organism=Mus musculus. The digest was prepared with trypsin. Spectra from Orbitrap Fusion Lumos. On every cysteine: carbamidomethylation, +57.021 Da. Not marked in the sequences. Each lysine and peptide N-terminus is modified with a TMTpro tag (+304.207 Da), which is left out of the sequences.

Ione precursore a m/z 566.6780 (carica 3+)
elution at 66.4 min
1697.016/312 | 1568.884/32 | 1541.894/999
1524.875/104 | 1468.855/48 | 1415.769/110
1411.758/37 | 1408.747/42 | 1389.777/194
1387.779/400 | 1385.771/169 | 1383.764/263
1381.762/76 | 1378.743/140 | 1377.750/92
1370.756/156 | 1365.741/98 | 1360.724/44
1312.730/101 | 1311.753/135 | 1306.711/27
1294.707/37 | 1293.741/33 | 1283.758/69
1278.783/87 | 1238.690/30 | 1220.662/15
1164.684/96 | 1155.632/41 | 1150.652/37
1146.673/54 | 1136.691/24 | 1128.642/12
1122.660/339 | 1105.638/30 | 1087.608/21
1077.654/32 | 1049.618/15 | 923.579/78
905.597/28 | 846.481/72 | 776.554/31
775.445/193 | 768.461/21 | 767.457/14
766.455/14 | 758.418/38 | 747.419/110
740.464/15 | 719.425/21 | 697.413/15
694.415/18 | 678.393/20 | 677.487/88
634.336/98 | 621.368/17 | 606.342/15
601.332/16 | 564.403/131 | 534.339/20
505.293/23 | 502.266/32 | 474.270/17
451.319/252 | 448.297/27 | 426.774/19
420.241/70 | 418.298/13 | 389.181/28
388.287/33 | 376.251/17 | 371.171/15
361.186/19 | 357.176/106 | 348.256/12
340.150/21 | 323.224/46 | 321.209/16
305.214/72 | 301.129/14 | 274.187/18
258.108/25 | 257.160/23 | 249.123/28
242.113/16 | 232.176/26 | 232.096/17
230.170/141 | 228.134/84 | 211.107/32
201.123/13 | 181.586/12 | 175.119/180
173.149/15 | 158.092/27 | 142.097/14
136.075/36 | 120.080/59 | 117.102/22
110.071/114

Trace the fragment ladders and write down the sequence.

Precursor at m/z 566.6780 and 3+, hence neutral mass 1697.012 Da.

y-ion ladder, read starting at the C-terminus, from H2O plus a proton (19.018):
y1 175.119: +156.101 = R
y2 274.187: +99.068 = V
y4 534.339: +260.152 = a mass that would fit F + L/I
y5 621.368: +87.029 = S
y6 678.393: +57.025 = G
y7 775.445: +97.052 = P
y8 846.481: +71.036 = A
y9 1278.783: +432.302 = K(+304.21)
Final y -> MH+: 419.24 = D with the terminal +304.21

Reading from the N-terminal end, the b series starts at a proton (1.007):
b1 420.241: +419.234 = D with the terminal +304.21
b3 923.579: +503.338 = a mass that would fit A + K(+304.21)
b5 1077.654: +154.075 = a mass that would fit G + P
b6 1164.684: +87.030 = S
b7 1311.753: +147.069 = F
The gap from the last b ion to the whole peptide (MH+, less water) is 368.26, which corresponds to residues not identified by this step

Given the precursor mass, the b ion at 1311.753 and the y ion at 274.187 break bonds that are 113.09 apart: L/I

DKAPGSFIVR, calculated mass 1697.012 Da, is the peptide that was matched. Telling L from I takes more than these masses.

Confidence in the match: 99%
Interpreted peaks: 175.119 = y(1) | 274.187 = y(2) | 534.339 = y(4) | 621.368 = y(5) | 678.393 = y(6) | 775.445 = y(7) | 846.481 = y(8) | 1278.783 = y(9) | 420.241 = b(1) | 426.774 = b(2) 2+ | 923.579 = b(3) | 1077.654 = b(5) | 1164.684 = b(6) | 1311.753 = b(7) | 158.092 = y(1)-NH3 | 257.160 = y(2)-NH3 | 758.418 = y(7)-NH3 | 1146.673 = b(6)-H2O | 1293.741 = b(7)-H2O | 1136.691 = a(6) | 1283.758 = a(7) | 120.080 = immonium F | 305.214 = whole tag